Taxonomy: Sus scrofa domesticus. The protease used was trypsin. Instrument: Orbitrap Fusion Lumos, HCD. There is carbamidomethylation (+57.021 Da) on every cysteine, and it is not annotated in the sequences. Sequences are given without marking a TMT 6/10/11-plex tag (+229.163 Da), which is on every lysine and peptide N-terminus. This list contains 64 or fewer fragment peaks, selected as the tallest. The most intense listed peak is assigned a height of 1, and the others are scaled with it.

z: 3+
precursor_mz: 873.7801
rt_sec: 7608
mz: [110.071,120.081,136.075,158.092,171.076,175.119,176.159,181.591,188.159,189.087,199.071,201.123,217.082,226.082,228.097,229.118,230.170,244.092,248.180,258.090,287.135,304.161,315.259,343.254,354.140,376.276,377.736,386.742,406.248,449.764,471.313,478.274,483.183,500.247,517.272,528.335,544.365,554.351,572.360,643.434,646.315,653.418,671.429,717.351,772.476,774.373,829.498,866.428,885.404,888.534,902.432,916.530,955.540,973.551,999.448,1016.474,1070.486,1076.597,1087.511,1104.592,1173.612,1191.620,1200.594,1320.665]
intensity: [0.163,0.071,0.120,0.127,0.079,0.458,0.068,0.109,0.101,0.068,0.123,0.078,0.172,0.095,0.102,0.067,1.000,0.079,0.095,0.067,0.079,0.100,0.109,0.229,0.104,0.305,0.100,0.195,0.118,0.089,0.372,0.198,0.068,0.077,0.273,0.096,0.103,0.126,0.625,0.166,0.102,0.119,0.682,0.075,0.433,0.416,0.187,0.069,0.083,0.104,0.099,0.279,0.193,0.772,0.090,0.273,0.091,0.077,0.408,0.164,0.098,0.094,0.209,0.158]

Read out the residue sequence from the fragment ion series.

Precursor m/z 873.7801, charge 3+, neutral mass 2618.318 Da.

y-ion ladder, read starting at the C-terminus, from H2O plus a proton (19.018):
y1 175.119: +156.101 = R
y2 304.161: +129.042 = E
y4 517.272: +213.111 = a mass that would fit G + R, or N + V
y5 646.315: +129.043 = E
y6 717.351: +71.036 = A
y7 774.373: +57.022 = G
y8 902.432: +128.059 = Q
y9 1016.474: +114.042 = N
y10 1087.511: +71.037 = A
y11 1200.594: +113.083 = L/I
Step from the final y ion to the whole peptide (MH+): 1418.73 = an open gap

The b ladder begins at 1.007 (a proton) and is read from the N-terminus:
b1 343.254: +342.247 = L/I with the terminal +229.16
b2 471.313: +128.059 = Q
b3 572.360: +101.047 = T
b4 671.429: +99.069 = V
b5 772.476: +101.047 = T
b6 829.498: +57.022 = G
b7 916.530: +87.032 = S
b8 973.551: +57.021 = G
b9 1104.592: +131.041 = M
b10 1191.620: +87.028 = S
b11 1320.665: +129.045 = E

Given the precursor mass, the b ion at 1320.665 and the y ion at 1200.594 break bonds that are 99.07 apart: V

The steps fix LQTVTGSGMSEVLANQGAE<gap 213.111>ER, where a mass stands for residues that they leave open. L = Leu or Ile.

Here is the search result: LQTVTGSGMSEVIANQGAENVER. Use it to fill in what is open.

213.111: NV, 213.111 by calculation
Total: 2618.317 Da calculated, 2618.318 Da from the precursor.

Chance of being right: 99%
Peak labels: 158.09 is y1-NH3; 175.12 is y1; 189.09 is SE-CO internal; 199.07 is SE-H2O internal; 201.12 is TV internal; 217.08 is SE internal; 226.08 is EN-H2O internal; 229.12 is EV internal; 230.17 is cleaved tag; 244.09 is EN internal; 287.14 is y2-NH3; 304.16 is y2; 315.26 is a1; 343.25 is b1; 471.31 is b2; 500.25 is y4-NH3; 517.27 is y4; 544.37 is a3; 554.35 is b3-H2O; 572.36 is b3; 643.43 is a4; 646.32 is y5; 653.42 is b4-H2O; 671.43 is b4; 717.35 is y6; 772.48 is b5; 774.37 is y7; 829.50 is b6; 885.40 is y8-NH3; 888.53 is a7; 902.43 is y8; 916.53 is b7; 955.54 is b8-H2O; 973.55 is b8; 999.45 is y9-NH3; 1016.47 is y9; 1070.49 is y10-NH3; 1076.60 is a9; 1087.51 is y10; 1104.59 is b9; 1173.61 is b10-H2O; 1191.62 is b10; 1200.59 is y11; 1320.67 is b11